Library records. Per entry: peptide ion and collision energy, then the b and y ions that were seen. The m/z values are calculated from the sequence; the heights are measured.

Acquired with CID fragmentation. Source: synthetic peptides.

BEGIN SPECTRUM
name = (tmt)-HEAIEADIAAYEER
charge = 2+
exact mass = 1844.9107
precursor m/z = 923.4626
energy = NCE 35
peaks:
m/z:304.162 | I:9.4 | assignment:y2
m/z:367.229 | I:18.9 | assignment:b1
m/z:433.204 | I:5.7 | assignment:y3
m/z:496.272 | I:26.4 | assignment:b2
m/z:498.253 | I:13.2 | assignment:b7(2+)
m/z:554.795 | I:5.7 | assignment:b8(2+)
m/z:567.309 | I:30.2 | assignment:b3
m/z:590.314 | I:7.6 | assignment:b9(2+)
m/z:596.267 | I:5.7 | assignment:y4
m/z:625.833 | I:3.8 | assignment:b10(2+)
m/z:640.312 | I:1.9 | assignment:y11(2+)
m/z:667.305 | I:7.6 | assignment:y5
m/z:680.393 | I:24.5 | assignment:b4
m/z:738.342 | I:13.2 | assignment:y6
m/z:740.352 | I:1.9 | assignment:y13(2+)
m/z:809.435 | I:28.3 | assignment:b5
m/z:836.407 | I:7.6 | assignment:b13(2+)
m/z:851.426 | I:100.0 | assignment:y7
m/z:880.473 | I:20.8 | assignment:b6
m/z:966.453 | I:11.3 | assignment:y8
m/z:995.500 | I:79.2 | assignment:b7
m/z:1037.490 | I:24.5 | assignment:y9
m/z:1108.584 | I:15.1 | assignment:b8
m/z:1166.532 | I:32.1 | assignment:y10
m/z:1179.621 | I:13.2 | assignment:b9
m/z:1250.658 | I:9.4 | assignment:b10
m/z:1279.616 | I:18.9 | assignment:y11
m/z:1350.654 | I:37.7 | assignment:y12
m/z:1413.721 | I:5.7 | assignment:b11
m/z:1479.696 | I:24.5 | assignment:y13
m/z:1542.764 | I:9.4 | assignment:b12
m/z:1671.806 | I:7.6 | assignment:b13
END SPECTRUM

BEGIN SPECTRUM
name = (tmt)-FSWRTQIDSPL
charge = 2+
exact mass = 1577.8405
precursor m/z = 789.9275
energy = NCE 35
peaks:
m/z:229.155 | I:1.0 | assignment:y2
m/z:377.239 | I:2.0 | assignment:b1
m/z:464.271 | I:1.0 | assignment:b2
m/z:518.282 | I:3.0 | assignment:b6(2+)
m/z:558.296 | I:2.0 | assignment:y9(2+)
m/z:574.824 | I:1.0 | assignment:b7(2+)
m/z:632.338 | I:100.0 | assignment:b8(2+)
m/z:650.350 | I:1.0 | assignment:b3
m/z:675.854 | I:14.0 | assignment:b9(2+)
m/z:724.380 | I:14.0 | assignment:b10(2+)
m/z:773.404 | I:2.0 | assignment:y7
m/z:1035.557 | I:1.0 | assignment:b6
m/z:1115.584 | I:1.0 | assignment:y9
m/z:1202.616 | I:2.0 | assignment:y10
m/z:1263.668 | I:2.0 | assignment:b8
m/z:1350.700 | I:3.0 | assignment:b9
END SPECTRUM

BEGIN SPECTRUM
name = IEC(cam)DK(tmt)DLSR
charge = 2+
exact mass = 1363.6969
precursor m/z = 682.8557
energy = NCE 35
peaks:
m/z:262.151 | I:2.0 | assignment:y2
m/z:375.235 | I:61.0 | assignment:y3
m/z:403.165 | I:2.0 | assignment:b3
m/z:424.264 | I:100.0 | assignment:y5(2+)
m/z:481.777 | I:7.0 | assignment:y6(2+)
m/z:490.262 | I:4.0 | assignment:y4
m/z:495.742 | I:6.0 | assignment:b6(2+)
m/z:518.192 | I:4.0 | assignment:b4
m/z:561.792 | I:64.0 | assignment:y7(2+)
m/z:626.314 | I:17.0 | assignment:y8(2+)
m/z:847.520 | I:1.0 | assignment:y5
m/z:875.449 | I:4.0 | assignment:b5
m/z:962.547 | I:2.0 | assignment:y6
m/z:990.476 | I:80.0 | assignment:b6
m/z:1103.560 | I:5.0 | assignment:b7
m/z:1122.578 | I:3.0 | assignment:y7
m/z:1190.592 | I:10.0 | assignment:b8
END SPECTRUM

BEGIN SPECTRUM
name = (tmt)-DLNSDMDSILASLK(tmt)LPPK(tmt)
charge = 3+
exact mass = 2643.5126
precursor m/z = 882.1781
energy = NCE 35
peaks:
m/z:345.197 | I:3.0 | assignment:b1
m/z:376.276 | I:27.0 | assignment:y1
m/z:458.281 | I:2.0 | assignment:b2
m/z:473.328 | I:10.0 | assignment:y2
m/z:520.865 | I:4.0 | assignment:y5(2+)
m/z:570.381 | I:47.0 | assignment:y3
m/z:572.324 | I:4.0 | assignment:b3
m/z:577.407 | I:4.0 | assignment:y6(2+)
m/z:620.923 | I:8.0 | assignment:y7(2+)
m/z:656.442 | I:5.0 | assignment:y8(2+)
m/z:659.356 | I:2.0 | assignment:b4
m/z:683.465 | I:16.0 | assignment:y4
m/z:712.984 | I:5.0 | assignment:y9(2+)
m/z:769.526 | I:3.0 | assignment:y10(2+)
m/z:774.383 | I:17.0 | assignment:b5
m/z:813.042 | I:19.0 | assignment:y11(2+)
m/z:870.555 | I:2.0 | assignment:y12(2+)
m/z:905.424 | I:2.0 | assignment:b6
m/z:936.076 | I:11.0 | assignment:y13(2+)
m/z:981.535 | I:74.0 | assignment:b14(2+)
m/z:993.589 | I:2.0 | assignment:y14(2+)
m/z:1020.451 | I:16.0 | assignment:b7
m/z:1037.105 | I:1.0 | assignment:y15(2+)
m/z:1038.077 | I:100.0 | assignment:b15(2+)
m/z:1040.723 | I:8.0 | assignment:y5
m/z:1086.603 | I:3.0 | assignment:b16(2+)
m/z:1094.127 | I:4.0 | assignment:y16(2+)
m/z:1107.483 | I:4.0 | assignment:b8
m/z:1150.669 | I:5.0 | assignment:y17(2+)
m/z:1153.807 | I:2.0 | assignment:y6
m/z:1220.567 | I:5.0 | assignment:b9
m/z:1240.839 | I:3.0 | assignment:y7
m/z:1311.876 | I:2.0 | assignment:y8
m/z:1333.651 | I:4.0 | assignment:b10
m/z:1404.688 | I:3.0 | assignment:b11
m/z:1491.720 | I:1.0 | assignment:b12
m/z:1604.804 | I:1.0 | assignment:b13
END SPECTRUM

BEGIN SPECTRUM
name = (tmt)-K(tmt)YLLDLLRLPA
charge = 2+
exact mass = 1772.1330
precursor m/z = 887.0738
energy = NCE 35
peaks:
m/z:456.293 | I:3.0 | assignment:y4
m/z:546.347 | I:32.0 | assignment:b5(2+)
m/z:569.377 | I:2.0 | assignment:y5
m/z:587.428 | I:13.0 | assignment:b1
m/z:602.889 | I:13.0 | assignment:b6(2+)
m/z:659.431 | I:10.0 | assignment:b7(2+)
m/z:682.461 | I:84.0 | assignment:y6
m/z:737.482 | I:47.0 | assignment:b8(2+)
m/z:750.491 | I:9.0 | assignment:b2
m/z:794.024 | I:41.0 | assignment:b9(2+)
m/z:797.488 | I:7.0 | assignment:y7
m/z:842.550 | I:8.0 | assignment:b10(2+)
m/z:863.576 | I:8.0 | assignment:b3
m/z:910.572 | I:4.0 | assignment:y8
m/z:976.660 | I:8.0 | assignment:b4
m/z:1023.656 | I:5.0 | assignment:y9
m/z:1091.687 | I:100.0 | assignment:b5
m/z:1186.719 | I:13.0 | assignment:y10
m/z:1204.771 | I:5.0 | assignment:b6
m/z:1317.855 | I:6.0 | assignment:b7
END SPECTRUM

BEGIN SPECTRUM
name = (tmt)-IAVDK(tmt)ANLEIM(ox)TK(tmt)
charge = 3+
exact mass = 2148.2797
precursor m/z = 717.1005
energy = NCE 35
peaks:
m/z:376.276 | I:40.0 | assignment:y1
m/z:477.323 | I:20.0 | assignment:y2
m/z:528.845 | I:20.0 | assignment:b6(2+)
m/z:585.866 | I:60.0 | assignment:b7(2+)
m/z:628.387 | I:80.0 | assignment:b4
m/z:642.408 | I:60.0 | assignment:b8(2+)
m/z:706.929 | I:100.0 | assignment:b9(2+)
m/z:737.443 | I:20.0 | assignment:y4
m/z:761.457 | I:80.0 | assignment:y9(2+)
m/z:763.471 | I:60.0 | assignment:b10(2+)
m/z:836.989 | I:40.0 | assignment:b11(2+)
m/z:887.513 | I:20.0 | assignment:b12(2+)
m/z:904.024 | I:80.0 | assignment:y12(2+)
END SPECTRUM

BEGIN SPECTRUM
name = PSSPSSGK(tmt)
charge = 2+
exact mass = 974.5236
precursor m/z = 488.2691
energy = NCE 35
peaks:
m/z:185.092 | I:6.6 | assignment:b2
m/z:272.124 | I:25.0 | assignment:b3
m/z:304.184 | I:3.9 | assignment:y4(2+)
m/z:352.711 | I:55.3 | assignment:y5(2+)
m/z:369.177 | I:6.6 | assignment:b4
m/z:376.276 | I:14.5 | assignment:y1
m/z:396.227 | I:90.8 | assignment:y6(2+)
m/z:433.297 | I:26.3 | assignment:y2
m/z:439.743 | I:6.6 | assignment:y7(2+)
m/z:456.209 | I:26.3 | assignment:b5
m/z:520.329 | I:22.4 | assignment:y3
m/z:543.241 | I:2.6 | assignment:b6
m/z:600.262 | I:3.9 | assignment:b7
m/z:607.361 | I:15.8 | assignment:y4
m/z:704.414 | I:100.0 | assignment:y5
m/z:791.446 | I:19.7 | assignment:y6
m/z:878.478 | I:5.3 | assignment:y7
END SPECTRUM

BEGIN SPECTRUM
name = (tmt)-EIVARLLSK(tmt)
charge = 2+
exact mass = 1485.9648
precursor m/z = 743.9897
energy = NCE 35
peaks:
m/z:359.213 | I:22.0 | assignment:b1
m/z:376.276 | I:28.0 | assignment:y1
m/z:399.755 | I:2.0 | assignment:b5(2+)
m/z:423.292 | I:3.0 | assignment:y5(2+)
m/z:456.297 | I:1.0 | assignment:b6(2+)
m/z:458.811 | I:3.0 | assignment:y6(2+)
m/z:463.308 | I:19.0 | assignment:y2
m/z:472.297 | I:19.0 | assignment:b2
m/z:508.345 | I:5.0 | assignment:y7(2+)
m/z:512.839 | I:2.0 | assignment:b7(2+)
m/z:556.355 | I:6.0 | assignment:b8(2+)
m/z:564.887 | I:100.0 | assignment:y8(2+)
m/z:571.365 | I:18.0 | assignment:b3
m/z:576.392 | I:16.0 | assignment:y3
m/z:642.402 | I:8.0 | assignment:b4
m/z:689.476 | I:24.0 | assignment:y4
m/z:798.503 | I:14.0 | assignment:b5
m/z:845.577 | I:4.0 | assignment:y5
m/z:911.588 | I:3.0 | assignment:b6
m/z:916.614 | I:10.0 | assignment:y6
m/z:1015.683 | I:13.0 | assignment:y7
m/z:1024.672 | I:9.0 | assignment:b7
m/z:1111.704 | I:20.0 | assignment:b8
m/z:1128.767 | I:17.0 | assignment:y8
END SPECTRUM